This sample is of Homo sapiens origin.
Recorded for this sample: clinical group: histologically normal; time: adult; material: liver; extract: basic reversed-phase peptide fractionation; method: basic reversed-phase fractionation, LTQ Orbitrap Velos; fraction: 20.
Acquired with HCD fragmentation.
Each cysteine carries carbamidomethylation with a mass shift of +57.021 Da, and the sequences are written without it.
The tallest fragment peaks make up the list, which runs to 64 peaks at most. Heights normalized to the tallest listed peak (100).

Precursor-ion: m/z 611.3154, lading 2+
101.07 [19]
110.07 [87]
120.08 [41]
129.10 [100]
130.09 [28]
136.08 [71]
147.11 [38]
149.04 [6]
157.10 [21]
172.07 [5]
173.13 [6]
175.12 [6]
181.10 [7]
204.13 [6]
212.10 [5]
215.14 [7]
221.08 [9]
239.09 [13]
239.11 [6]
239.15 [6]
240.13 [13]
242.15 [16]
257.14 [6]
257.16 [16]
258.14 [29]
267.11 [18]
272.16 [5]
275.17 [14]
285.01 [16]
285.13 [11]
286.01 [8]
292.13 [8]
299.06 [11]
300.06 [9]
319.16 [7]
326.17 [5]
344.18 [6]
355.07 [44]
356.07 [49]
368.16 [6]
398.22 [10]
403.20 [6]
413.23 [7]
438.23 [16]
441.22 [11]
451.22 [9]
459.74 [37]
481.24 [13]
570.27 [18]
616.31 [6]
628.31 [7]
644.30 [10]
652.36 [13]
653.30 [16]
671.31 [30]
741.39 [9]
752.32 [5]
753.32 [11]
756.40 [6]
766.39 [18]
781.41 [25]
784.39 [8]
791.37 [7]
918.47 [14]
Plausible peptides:
1) (carb)-LFHETLYQK (99%)
Chemical formula: C57H84N14O16; Calculated monoisotopic mass: 1220.6190 Da; Error: -2.2 ppm; Backbone bonds with an ion: 8 of 8; Precursor neutral mass: 1220.616 Da
Peaks accounted for:
101.07 [19] <immonium Q>
110.07 [87] <immonium H>
120.08 [41] <immonium F>
129.10 [100] <a1>
130.09 [28] <y1-NH3>
136.08 [71] <immonium Y>
147.11 [38] <y1>
149.04 [6] <unknown>
157.10 [21] <b1>
172.07 [5] <unknown>
173.13 [6] <unknown>
175.12 [6] <unknown>
181.10 [7] <unknown>
204.13 [6] <unknown>
212.10 [5] <unknown>
215.14 [7] <internal TL>
221.08 [9] <unknown>
239.09 [13] <unknown>
239.11 [6] <internal HE-CO>
239.15 [6] <unknown>
240.13 [13] <unknown>
242.15 [16] <unknown>
257.14 [6] <internal FH-CO>
257.16 [16] <y2-H2O>
258.14 [29] <y2-NH3>
267.11 [18] <internal HE>
272.16 [5] <unknown>
275.17 [14] <y2>
285.01 [16] <unknown>
285.13 [11] <internal FH>
286.01 [8] <unknown>
292.13 [8] <internal YQ>
299.06 [11] <unknown>
300.06 [9] <unknown>
319.16 [7] <unknown>
326.17 [5] <internal ETL-H2O>
344.18 [6] <internal ETL>
355.07 [44] <unknown>
356.07 [49] <unknown>
368.16 [6] <internal HET>
398.22 [10] <unknown>
403.20 [6] <unknown>
413.23 [7] <a3>
438.23 [16] <y3>
441.22 [11] <b3>
451.22 [9] <y7-NH3++>
459.74 [37] <y7++>
481.24 [13] <internal HETL>
570.27 [18] <b4>
616.31 [6] <unknown>
628.31 [7] <unknown>
644.30 [10] <unknown>
652.36 [13] <y5>
653.30 [16] <b5-H2O>
671.31 [30] <b5>
741.39 [9] <unknown>
752.32 [5] <unknown>
753.32 [11] <unknown>
756.40 [6] <a6>
766.39 [18] <b6-H2O>
781.41 [25] <y6>
784.39 [8] <b6>
791.37 [7] <unknown>
918.47 [14] <y7>